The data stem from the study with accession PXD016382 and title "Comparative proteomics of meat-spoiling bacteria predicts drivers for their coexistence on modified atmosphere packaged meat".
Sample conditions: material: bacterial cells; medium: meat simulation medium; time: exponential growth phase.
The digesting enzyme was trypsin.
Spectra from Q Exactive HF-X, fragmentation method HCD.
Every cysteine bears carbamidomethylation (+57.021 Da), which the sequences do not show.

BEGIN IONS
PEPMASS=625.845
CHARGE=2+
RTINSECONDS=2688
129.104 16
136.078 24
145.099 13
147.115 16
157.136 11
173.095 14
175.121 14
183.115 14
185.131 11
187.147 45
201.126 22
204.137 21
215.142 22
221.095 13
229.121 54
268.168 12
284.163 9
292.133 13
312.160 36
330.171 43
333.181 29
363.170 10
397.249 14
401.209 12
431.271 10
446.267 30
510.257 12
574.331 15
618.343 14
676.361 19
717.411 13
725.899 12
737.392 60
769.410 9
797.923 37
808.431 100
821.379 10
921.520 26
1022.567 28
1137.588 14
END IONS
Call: LDTLAYQIGEK
Probability correct: 0.99
Formula: C56H91N13O19
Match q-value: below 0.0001
Protein's organism: Carnobacterium divergens
Observed mass: 1249.675 Da
Peak labels:
ion	m/z
y1-H2O+	129.104
imm(Y)	136.078
y1+	147.115
int LA-CO	157.136
int LA	185.131
int TL-CO	187.147
a2+	201.126
int TL	215.142
b2+	229.121
int YQ	292.133
b3-H2O+	312.160
b3+	330.171
y3+	333.181
int AYQ	363.170
int DTLA	401.209
y4+	446.267
y5+	574.331
y6+	737.392
y7+	808.431
y8+	921.520
y9+	1022.567
y10+	1137.588